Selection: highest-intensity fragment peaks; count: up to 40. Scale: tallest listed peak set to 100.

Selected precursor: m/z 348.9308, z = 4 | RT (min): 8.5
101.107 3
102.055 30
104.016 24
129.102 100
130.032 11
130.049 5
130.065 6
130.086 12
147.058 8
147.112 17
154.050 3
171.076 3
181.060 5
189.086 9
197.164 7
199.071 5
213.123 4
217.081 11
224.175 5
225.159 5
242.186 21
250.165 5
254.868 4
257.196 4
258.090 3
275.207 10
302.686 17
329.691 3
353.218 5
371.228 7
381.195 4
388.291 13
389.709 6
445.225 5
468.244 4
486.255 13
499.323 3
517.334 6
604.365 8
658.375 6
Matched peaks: [(129.102, "y1-H2O"), (102.055, "imm. E"), (242.186, "b2"), (147.112, "y1"), (388.291, "y3"), (486.255, "b4"), (130.086, "y1-NH3"), (275.207, "y2"), (371.228, "b3"), (517.334, "y4"), (389.709, "y6++"), (353.218, "b3-H2O"), (250.165, "y4-H2O++"), (224.175, "b2-H2O"), (225.159, "b2-NH3"), (445.225, "y7-H2O++"), (468.244, "b4-H2O"), (381.195, "y6-NH3++"), (257.196, "y2-H2O"), (101.107, "a1"), (499.323, "y4-H2O")]
ID: KLEDEC[Carbamidomethyl]TELKK, probability 99%
PTMs: carbamidomethylation on C6
Formula: C58H101N15O22S
Explained intensity: 66%
Protein match: Myosin-7B (Myh7b, A2AQP0)
Location: 949-959
Organism: Mus musculus
Residues whose order the peaks leave open: K1-L2, C6-T7

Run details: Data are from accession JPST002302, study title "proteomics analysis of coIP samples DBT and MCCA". Taxon: Mus musculus. Sample details: treatment: anti-MCCA antibody pull-down. Proteins were subjected to digestion with trypsin. Mass spectrometer Q Exactive, fragmentation HCD.